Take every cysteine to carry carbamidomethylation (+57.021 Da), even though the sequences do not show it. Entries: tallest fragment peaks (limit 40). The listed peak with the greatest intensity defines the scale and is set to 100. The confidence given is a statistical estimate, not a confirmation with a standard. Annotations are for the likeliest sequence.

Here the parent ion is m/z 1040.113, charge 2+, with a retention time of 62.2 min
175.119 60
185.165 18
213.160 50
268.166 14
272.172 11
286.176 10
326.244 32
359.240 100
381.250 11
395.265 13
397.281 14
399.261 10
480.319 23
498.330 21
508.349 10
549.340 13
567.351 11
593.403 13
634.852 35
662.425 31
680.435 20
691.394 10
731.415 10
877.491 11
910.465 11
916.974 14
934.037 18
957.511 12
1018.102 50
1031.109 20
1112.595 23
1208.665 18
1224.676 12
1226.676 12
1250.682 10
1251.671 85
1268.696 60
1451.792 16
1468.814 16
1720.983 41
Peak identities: 359.240 (y(3)) | 1251.671 (y(11)-17) | 175.119 (y(1)) | 1268.696 (y(11)) | 213.160 (b(2)) | 1720.983 (b(16)) | 634.852 (y(11)^2) | 326.244 (b(3)) | 480.319 (b(5)-18) | 498.330 (b(5)) | 1031.109 (parent-18^2) | 680.435 (b(7)-18) | 934.037 (y(17)^2) | 185.165 (a(2)) | 1451.792 (y(13)-17) | 1468.814 (y(13)) | 268.166 (LAT-18 internal) | 397.281 (b(4)) | 593.403 (b(6)-18) | 957.511 (y(8)) | 877.491 (y(16)^2) | 731.415 (y(6)) | 1250.682 (y(11)-18) | 691.394 (y(12)^2) | 286.176 (LAT internal) | 399.261 (LLAT internal)
Ranked matches:
- VLLATLSIPITPERTDIAR: 99%
Mods: none
Calculated mass: 2078.2099 Da
Intensity explained: 75%
Source protein: Eukaryotic translation initiation factor 3 subunit A (EIF3A, Q14152)
Observed mass: 2078.211 Da
Residues the ladder does not order: V1-L2, P9-T11, P12-E13, R14-D16, I17-A18

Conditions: Taxonomy: Homo sapiens. Experimental condition: clinical group: histologically normal; time: fetal; material: ovary; extract: basic reversed-phase peptide fractionation; method: basic reversed-phase fractionation, LTQ Orbitrap Elite; fraction: 03. Digestion enzyme: trypsin. Which fragmentation method? HCD.